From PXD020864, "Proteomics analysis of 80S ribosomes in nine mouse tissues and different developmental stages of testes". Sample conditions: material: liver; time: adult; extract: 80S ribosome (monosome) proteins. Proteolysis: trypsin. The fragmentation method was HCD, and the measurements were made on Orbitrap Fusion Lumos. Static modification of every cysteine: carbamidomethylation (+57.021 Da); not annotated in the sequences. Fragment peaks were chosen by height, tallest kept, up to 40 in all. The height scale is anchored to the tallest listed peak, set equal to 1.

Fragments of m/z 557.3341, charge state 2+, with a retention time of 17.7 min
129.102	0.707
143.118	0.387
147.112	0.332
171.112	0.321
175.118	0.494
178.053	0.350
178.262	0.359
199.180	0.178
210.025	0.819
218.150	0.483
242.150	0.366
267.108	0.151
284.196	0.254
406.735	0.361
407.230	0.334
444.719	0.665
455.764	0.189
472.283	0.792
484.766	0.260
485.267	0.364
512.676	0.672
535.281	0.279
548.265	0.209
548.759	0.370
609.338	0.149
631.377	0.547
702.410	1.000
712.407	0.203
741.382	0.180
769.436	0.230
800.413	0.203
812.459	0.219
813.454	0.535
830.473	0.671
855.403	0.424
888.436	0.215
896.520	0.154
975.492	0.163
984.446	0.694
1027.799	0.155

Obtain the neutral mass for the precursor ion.
Evaluating 2 × (m/z − 1.00728) gives 1112.654 Da.

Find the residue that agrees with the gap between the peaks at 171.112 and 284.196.
The separation is 113.084, consistent with leucine or isoleucine (L/I) at residue mass 113.084.

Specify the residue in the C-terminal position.
Residue: lysine (K).

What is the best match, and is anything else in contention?
GLIQAGKVEAK 99%

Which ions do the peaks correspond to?
y1 147.11, y2 218.15, y6 631.38, y7 702.41, y8 830.47, y9++ 472.28, b2 171.11, b3 284.20, b9 896.52, y1-H2O 129.10, y8-H2O 812.46, y8-NH3 813.45, y8-H2O++ 406.74, y8-NH3++ 407.23, a2 143.12, internal-IQ 242.15

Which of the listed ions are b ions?
b2, b3 and b9.

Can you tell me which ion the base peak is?
m/z 702.410 is y7: the last 7 residues (AGKVEAK), charge 1+.

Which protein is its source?
Pyrroline-5-carboxylate reductase 3 (Pycr3, Q9DCC4), residues 26 to 36.